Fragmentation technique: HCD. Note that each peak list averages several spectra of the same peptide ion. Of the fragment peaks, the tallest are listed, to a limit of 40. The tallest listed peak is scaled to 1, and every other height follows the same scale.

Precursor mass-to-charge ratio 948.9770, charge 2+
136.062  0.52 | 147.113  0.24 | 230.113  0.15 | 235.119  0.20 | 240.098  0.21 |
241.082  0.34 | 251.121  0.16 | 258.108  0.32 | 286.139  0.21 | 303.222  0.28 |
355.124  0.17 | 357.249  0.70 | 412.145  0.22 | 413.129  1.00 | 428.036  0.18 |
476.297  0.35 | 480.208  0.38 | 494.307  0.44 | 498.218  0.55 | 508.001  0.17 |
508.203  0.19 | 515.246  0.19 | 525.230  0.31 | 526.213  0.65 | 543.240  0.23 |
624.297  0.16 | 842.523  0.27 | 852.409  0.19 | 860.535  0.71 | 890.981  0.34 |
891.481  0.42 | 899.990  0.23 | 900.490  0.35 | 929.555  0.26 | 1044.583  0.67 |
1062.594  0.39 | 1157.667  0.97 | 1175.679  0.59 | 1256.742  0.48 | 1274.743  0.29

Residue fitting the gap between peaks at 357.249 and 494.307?
The match is histidine (H): gap 137.058, residue mass 137.059.

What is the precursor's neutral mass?
M = (m/z − 1.00728) × 2 = 1895.939 Da.

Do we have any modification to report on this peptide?
Yes, the peptide is modified: phosphorylation on S9.

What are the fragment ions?
147.113 -> y1, 357.249 -> y3, 494.307 -> y4, 860.535 -> y8, 258.108 -> b2, 543.240 -> b5, 476.297 -> y4-18, 929.555 -> y9-98, 1044.583 -> y10-98, 1157.667 -> y11-98, 1256.742 -> y12-98, 240.098 -> b2-18, 241.082 -> b2-17, 355.124 -> b3-18, 412.145 -> b4-18, 413.129 -> b4-17, 525.230 -> b5-18, 526.213 -> b5-17, 624.297 -> b6-18, 852.409 -> b8-18, 230.113 -> a2, 515.246 -> a5, 899.990 -> prec-98^2, 235.119 -> internal HP, 286.139 -> internal DGL, 900.490 -> prec-98^2 isotope

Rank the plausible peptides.
QEDGLVLDS[Phospho]PGLVHPLK
ID confidence: confident, 99%
Also possible: none

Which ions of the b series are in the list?
b2 and b5.

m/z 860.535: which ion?
m/z 860.535 is assigned as y8, that is, the last 8 residues (PGLVHPLK), charge 1+.

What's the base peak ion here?
At m/z 413.129 the ion is b4-17, which denotes the first 4 residues (QEDG), charge 1+ after loss of ammonia.

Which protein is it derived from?
Putrescine transport ATP-binding protein PotG (potG, P31134), residues 264 to 280.